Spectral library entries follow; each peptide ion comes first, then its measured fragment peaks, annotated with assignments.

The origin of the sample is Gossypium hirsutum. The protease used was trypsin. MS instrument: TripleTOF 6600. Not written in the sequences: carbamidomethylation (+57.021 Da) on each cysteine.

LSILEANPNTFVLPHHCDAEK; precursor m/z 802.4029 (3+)
173.127 | 3% <a2>; 199.181 | 4%; 201.123 | 11% <b2>; 243.135 | 4% <internal LE>; 296.187 | 5%; 296.197 | 19% <b3-H2O>; 314.211 | 14% <b3>; 425.246 | 3%
427.289 | 5% <b4>; 427.301 | 4%; 496.273 | 3%; 497.214 | 3% <y8++>; 556.330 | 4% <b5>; 627.371 | 3% <b6>; 741.413 | 3% <b7>; 889.882 | 4%
890.405 | 8%; 925.434 | 11% <y16++>; 993.421 | 17% <y8>; 1046.492 | 10% <y18++>; 1106.467 | 4%; 1106.513 | 7% <y9>; 1352.642 | 4% <y11>; 1517.597 | 3%
1664.791 | 97% <y14>; 1778.815 | 44% <y15>; 1849.859 | 63% <y16>; 1959.887 | 6%; 1960.891 | 10% <y17-H2O>; 1977.910 | 100%; 1979.067 | 4%; 2073.987 | 4% <y18-H2O>
2091.977 | 69% <y18>; 2092.108 | 7%; 2204.069 | 20%; 2205.041 | 4% <y19>; 2292.098 | 6% <y20>; 2387.142 | 6%; 2387.172 | 4%; 2404.171 | 82%
Estimated confidence: 99%

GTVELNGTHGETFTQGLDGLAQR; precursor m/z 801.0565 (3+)
240.134 | 26% <b3-H2O>; 266.129 | 11%; 374.215 | 14% <y3>; 387.181 | 12% <b4>; 459.242 | 10%; 479.260 | 15% <y9++>; 482.268 | 10% <b5-H2O>; 544.314 | 22% <y5>
629.306 | 10%; 659.347 | 53% <y6>; 772.422 | 42% <y7>; 783.181 | 13%; 795.395 | 13% <prec-NH3+++>; 829.455 | 100% <y8>; 894.433 | 19% <y17++>; 951.469 | 14% <y18++>
957.525 | 24% <y9>; 1008.002 | 10% <y19++>; 1058.537 | 35%; 1064.025 | 17% <y20-NH3++>; 1068.480 | 9%; 1095.503 | 14% <b11>; 1196.583 | 34%; 1343.640 | 15% <b13>
1426.629 | 14%; 1444.698 | 11% <b14>; 1611.758 | 9% <b16-H2O>; 1629.733 | 29% <b16>; 1724.830 | 12% <b17-H2O>; 1824.112 | 13%; 1856.880 | 15%; 1878.948 | 9%
1883.920 | 19% <y18-H2O>; 1901.931 | 41% <y18>; 1914.900 | 9% <b19>; 1996.983 | 9% <y19-H2O>; 2014.997 | 50% <y19>; 2143.043 | 60%; 2242.110 | 27%; 2400.913 | 24%
Estimated confidence: 90%

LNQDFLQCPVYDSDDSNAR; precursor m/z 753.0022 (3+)
136.078 | 13% <imm Y>; 169.134 | 12%; 197.131 | 8%; 228.133 | 10% <b2>; 357.156 | 11% <internal CPV>; 430.217 | 9%; 475.224 | 13%; 493.271 | 9%
562.257 | 19% <y5>; 618.285 | 21% <b5>; 619.757 | 23% <y11++>; 677.285 | 19% <y6>; 711.372 | 10%; 712.419 | 12%; 714.343 | 11% <b6-NH3>; 731.380 | 14% <b6>
745.342 | 8%; 763.798 | 8% <y13++>; 764.331 | 38%; 842.406 | 8% <b7-NH3>; 856.460 | 14%; 859.419 | 22% <b7>; 859.529 | 16%; 862.353 | 8%
879.351 | 77% <y8>; 927.434 | 10%; 928.437 | 12%; 983.446 | 8%; 985.413 | 8%; 1002.444 | 12% <b8-NH3>; 1019.455 | 62% <b8>; 1042.406 | 100% <y9>
1043.531 | 8%; 1141.474 | 25% <y10>; 1187.533 | 15%; 1215.577 | 26% <b10>; 1238.521 | 56% <y11>; 1238.640 | 17%; 1398.560 | 40% <y12>; 1504.722 | 27%
Estimated confidence: 98%